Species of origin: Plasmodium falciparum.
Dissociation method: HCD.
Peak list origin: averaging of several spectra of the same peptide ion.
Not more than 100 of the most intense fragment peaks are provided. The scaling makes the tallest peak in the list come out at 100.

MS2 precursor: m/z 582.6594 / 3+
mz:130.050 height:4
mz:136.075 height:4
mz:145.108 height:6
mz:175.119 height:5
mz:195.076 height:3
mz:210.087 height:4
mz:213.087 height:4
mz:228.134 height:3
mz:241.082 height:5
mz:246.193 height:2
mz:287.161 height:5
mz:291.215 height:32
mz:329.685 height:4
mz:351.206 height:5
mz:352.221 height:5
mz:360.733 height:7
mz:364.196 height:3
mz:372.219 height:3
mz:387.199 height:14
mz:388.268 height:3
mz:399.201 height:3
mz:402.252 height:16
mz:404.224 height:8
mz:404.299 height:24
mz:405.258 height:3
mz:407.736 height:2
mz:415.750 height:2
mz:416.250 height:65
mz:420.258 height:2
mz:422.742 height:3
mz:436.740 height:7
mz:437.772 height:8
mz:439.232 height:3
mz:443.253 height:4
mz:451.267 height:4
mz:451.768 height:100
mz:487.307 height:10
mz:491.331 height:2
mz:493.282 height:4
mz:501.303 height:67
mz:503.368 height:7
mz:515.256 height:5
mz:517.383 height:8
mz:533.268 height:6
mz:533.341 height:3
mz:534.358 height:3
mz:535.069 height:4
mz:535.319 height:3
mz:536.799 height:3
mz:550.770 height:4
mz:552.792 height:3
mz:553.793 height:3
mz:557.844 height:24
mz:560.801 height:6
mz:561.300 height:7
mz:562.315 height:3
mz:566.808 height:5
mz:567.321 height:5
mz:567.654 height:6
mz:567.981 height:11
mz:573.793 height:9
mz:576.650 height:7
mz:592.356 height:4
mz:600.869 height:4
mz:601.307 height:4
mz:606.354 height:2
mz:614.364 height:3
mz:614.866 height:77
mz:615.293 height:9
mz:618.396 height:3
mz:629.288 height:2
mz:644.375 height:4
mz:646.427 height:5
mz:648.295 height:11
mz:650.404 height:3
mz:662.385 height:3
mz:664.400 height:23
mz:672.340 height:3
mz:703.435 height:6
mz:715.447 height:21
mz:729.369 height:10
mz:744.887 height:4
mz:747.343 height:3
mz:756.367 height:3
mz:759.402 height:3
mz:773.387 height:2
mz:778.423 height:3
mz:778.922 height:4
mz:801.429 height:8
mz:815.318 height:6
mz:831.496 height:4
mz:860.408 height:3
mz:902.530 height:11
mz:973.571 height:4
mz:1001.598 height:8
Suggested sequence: (+144.10)-K(+144.10)TANQAVINVAAEE
ID confidence: 98%
PTMs: an iTRAQ 4-plex tag on the N-terminus and an iTRAQ 4-plex tag on K1
Share of listed intensity explained: 49%
Backbone bonds with an ion: 7 of 13
Residues whose order the peaks leave open: K1-N4, A11-E14
Ion assignments:
- y1-18, 130.050
- cleaved tag, 145.108
- internal IN, 228.134
- b4^2, 352.221
- b5-17^2, 407.736
- b5^2, 416.250
- b6-17^2, 443.253
- b6^2, 451.768
- b7^2, 501.303
- b8^2, 557.844
- prec-18^3, 576.650
- b9-17^2, 606.354
- b9^2, 614.866
- b10^2, 664.400
- b4, 703.435
- b5, 831.496
- b6, 902.530
- b7, 1001.598